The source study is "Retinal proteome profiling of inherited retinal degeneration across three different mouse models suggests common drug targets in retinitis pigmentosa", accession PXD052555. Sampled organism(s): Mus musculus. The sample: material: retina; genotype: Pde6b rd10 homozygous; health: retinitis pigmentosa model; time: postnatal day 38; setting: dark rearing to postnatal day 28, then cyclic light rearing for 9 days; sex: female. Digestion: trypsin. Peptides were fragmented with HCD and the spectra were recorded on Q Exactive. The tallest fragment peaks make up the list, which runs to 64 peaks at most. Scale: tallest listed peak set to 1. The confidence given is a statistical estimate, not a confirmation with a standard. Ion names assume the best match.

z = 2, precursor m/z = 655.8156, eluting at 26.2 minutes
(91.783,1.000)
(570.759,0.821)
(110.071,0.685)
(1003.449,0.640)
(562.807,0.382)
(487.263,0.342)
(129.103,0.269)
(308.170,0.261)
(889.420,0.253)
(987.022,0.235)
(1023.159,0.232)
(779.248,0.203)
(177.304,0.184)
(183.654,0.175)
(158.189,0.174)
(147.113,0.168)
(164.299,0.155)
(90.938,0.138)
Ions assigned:
- 487.263: y4
- 889.420: y7 +TWD
- 1003.449: y9 +GG
- 570.759: y10²⁺ +H
- 308.170: b3 +VAH
- 110.071: imm. H
Sequence: VAHGGTWDQPSR, probability 0.90
Theoretical neutral mass: 1309.6163 Da | Mass error: +0.2 ppm | Explained intensity: 48% | Bonds covered: 4 of 11 | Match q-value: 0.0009 | Source protein: Aldehyde dehydrogenase, dimeric NADP-preferring (Aldh3a1, P47739) | Residues: 303-314 | Order not shown by the fragments: V1-A2, T6-D8, Q9-R12